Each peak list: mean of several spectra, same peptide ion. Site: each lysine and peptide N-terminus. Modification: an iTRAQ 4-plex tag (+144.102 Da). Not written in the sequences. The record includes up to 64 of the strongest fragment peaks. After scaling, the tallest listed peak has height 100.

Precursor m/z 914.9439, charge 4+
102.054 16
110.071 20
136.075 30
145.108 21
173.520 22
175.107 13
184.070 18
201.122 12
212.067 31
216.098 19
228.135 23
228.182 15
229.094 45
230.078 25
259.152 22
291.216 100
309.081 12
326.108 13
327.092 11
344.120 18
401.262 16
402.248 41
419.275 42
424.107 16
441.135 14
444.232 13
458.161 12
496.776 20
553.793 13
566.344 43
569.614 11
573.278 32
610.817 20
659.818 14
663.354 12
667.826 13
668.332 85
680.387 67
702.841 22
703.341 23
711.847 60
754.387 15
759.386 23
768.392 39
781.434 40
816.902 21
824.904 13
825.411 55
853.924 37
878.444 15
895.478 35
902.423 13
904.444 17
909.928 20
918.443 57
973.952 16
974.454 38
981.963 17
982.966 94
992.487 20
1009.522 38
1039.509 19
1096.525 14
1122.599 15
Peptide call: NANEFKNNDSLNGEEINNNDLNNTNFQK
Estimated confidence: 0.99
Modified residues: only the fixed ones; Elemental formula: C144[13C]9H238N45[15N]3O56; Monoisotopic mass: 3655.7464 Da; Matched intensity: 83%; Bonds covered: 23 of 27
Peak labels:
m/z 102.054: immonium E
m/z 145.108: whole tag
m/z 201.122: SL internal
m/z 216.098: NT internal
m/z 228.135: LN internal
m/z 229.094: NN internal
m/z 230.078: ND internal
m/z 259.152: b(1)
m/z 291.216: y(1)
m/z 344.120: NND internal
m/z 401.262: y(2)-H2O
m/z 402.248: y(2)-NH3
m/z 419.275: y(2)
m/z 444.232: b(3)
m/z 458.161: NNND internal
m/z 496.776: b(6)++
m/z 553.793: b(7)++
m/z 566.344: y(3)
m/z 573.278: b(4)
m/z 610.817: b(8)++
m/z 659.818: b(9)-NH3++
m/z 663.354: y(4)-NH3
m/z 667.826: y(10)-NH3++
m/z 668.332: b(9)++
m/z 680.387: y(4)
m/z 702.841: b(10)-H2O++
m/z 703.341: b(10)-H2O++ M+1
m/z 711.847: b(10)++
m/z 759.386: b(11)-H2O++
m/z 768.392: b(11)++
m/z 781.434: y(5)
m/z 816.902: b(12)-NH3++
m/z 825.411: b(12)++
m/z 853.924: b(13)++
m/z 878.444: y(6)-NH3
m/z 895.478: y(6)
m/z 909.928: b(14)-NH3++
m/z 918.443: b(14)++
m/z 973.952: b(15)-H2O++
m/z 974.454: b(15)-NH3++
m/z 982.966: b(15)++
m/z 992.487: y(7)-NH3
m/z 1009.522: y(7)
m/z 1039.509: b(16)++
m/z 1096.525: b(17)++
m/z 1122.599: y(8)

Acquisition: Organism of origin: Plasmodium falciparum. Frag. method: HCD.